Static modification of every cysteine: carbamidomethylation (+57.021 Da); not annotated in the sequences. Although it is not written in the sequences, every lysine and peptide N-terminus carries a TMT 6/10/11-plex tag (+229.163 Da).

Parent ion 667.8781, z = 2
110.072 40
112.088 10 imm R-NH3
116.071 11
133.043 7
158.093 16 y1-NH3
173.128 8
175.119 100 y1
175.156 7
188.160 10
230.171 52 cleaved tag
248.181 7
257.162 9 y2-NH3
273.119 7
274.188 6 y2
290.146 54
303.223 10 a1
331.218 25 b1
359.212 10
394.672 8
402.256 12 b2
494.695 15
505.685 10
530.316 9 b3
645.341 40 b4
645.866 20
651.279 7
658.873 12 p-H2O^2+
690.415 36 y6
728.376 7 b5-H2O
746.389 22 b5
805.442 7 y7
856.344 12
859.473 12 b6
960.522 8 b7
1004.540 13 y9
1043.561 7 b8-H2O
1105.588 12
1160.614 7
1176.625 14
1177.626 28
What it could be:
#1 TAQDTLTTVR [99%]
Modified residues: only the fixed ones | Elemental formula: C53[13C]4H100N15[15N]O20 | Calculated monoisotopic mass: 1333.7404 Da | Cleavages seen: 9 of 9 | Protein: Apolipoprotein C-III (APOC3, A0ABI7YC48) | Taxon: Felis catus | Measured neutral mass: 1333.742 Da | Order not shown by the fragments: none

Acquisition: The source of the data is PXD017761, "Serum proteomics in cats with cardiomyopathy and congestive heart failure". The sample comes from Felis catus. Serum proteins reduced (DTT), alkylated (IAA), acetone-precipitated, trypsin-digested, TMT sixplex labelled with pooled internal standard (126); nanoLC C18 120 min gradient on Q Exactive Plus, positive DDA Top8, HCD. The protease here was trypsin.